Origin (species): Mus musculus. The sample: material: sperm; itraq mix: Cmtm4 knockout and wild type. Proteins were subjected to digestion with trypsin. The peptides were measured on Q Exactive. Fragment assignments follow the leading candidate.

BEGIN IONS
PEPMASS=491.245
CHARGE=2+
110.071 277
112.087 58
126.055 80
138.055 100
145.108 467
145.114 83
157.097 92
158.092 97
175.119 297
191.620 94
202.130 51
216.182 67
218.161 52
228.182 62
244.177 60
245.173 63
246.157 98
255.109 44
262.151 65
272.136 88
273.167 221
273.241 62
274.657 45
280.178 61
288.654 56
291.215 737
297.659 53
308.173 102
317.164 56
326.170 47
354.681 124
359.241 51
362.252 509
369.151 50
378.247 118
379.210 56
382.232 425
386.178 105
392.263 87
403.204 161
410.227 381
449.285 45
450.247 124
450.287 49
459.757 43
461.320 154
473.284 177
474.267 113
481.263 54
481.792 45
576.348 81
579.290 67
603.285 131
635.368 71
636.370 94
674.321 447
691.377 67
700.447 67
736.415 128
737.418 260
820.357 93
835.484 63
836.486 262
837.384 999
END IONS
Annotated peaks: 175.12 -> y1 +R | 403.20 -> y3 +NN | 603.29 -> y5 +AE | 674.32 -> y6 +A | 308.17 -> b1 +[+144.1021]-Y | 379.21 -> b2 +A | 450.25 -> b3 +A | 579.29 -> b4 +E | 158.09 -> y1-NH3 | 272.14 -> y2-NH3 | 386.18 -> y3-NH3 | 280.18 -> a1 | 112.09 -> imm. R-NH3 | 145.11 -> tag ion
Best candidate: [+144.1021]-YAAENNR (99%)
Chemical formula: C38[13C]3H64N13[15N]O14
Monoisotopic mass: 980.4797 Da
Matched intensity: 24%
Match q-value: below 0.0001
Protein's organism: Mus musculus
Measured neutral mass: 980.475 Da
Stretches of unproven order: none